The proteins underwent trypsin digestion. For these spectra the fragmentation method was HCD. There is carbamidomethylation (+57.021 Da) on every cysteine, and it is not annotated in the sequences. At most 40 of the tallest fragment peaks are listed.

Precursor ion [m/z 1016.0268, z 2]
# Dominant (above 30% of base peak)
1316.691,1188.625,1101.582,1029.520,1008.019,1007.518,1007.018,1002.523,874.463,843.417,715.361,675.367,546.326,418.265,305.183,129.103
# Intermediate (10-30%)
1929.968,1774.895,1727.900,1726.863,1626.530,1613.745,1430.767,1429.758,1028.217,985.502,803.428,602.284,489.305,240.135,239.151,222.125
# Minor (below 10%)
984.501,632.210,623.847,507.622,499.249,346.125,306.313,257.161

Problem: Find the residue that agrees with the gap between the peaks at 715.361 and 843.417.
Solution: The two peaks differ by 128.056; this matches glutamine (Q), residue mass 128.059.

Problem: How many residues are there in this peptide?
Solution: The peptide is 19 residues long.

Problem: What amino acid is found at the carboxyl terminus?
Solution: Lysine (K).

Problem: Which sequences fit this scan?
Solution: KQSEELQSVQAQEGALGTK 0.99

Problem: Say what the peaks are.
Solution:
- 305.18: y_3
- 418.27: y_4
- 489.31: y_5
- 546.33: y_6
- 675.37: y_7
- 803.43: y_8
- 874.46: y_9
- 1002.52: y_10
- 1101.58: y_11
- 1188.63: y_12
- 1316.69: y_13
- 1429.76: y_14
- 1774.90: y_17
- 257.16: b_2
- 602.28: b_5
- 715.36: b_6
- 843.42: b_7
- 1029.52: b_9
- 1726.86: b_16
- 129.10: y_1-H2O
- 984.50: y_10-H2O
- 985.50: y_10-NH3
- 239.15: b_2-H2O
- 240.14: b_2-NH3
- 1007.02: prec-H2O++
- 1007.52: prec-NH3++
- 346.13: int. SEE
- 1008.02: prec-NH3++ isotope
- 1430.77: y_14 isotope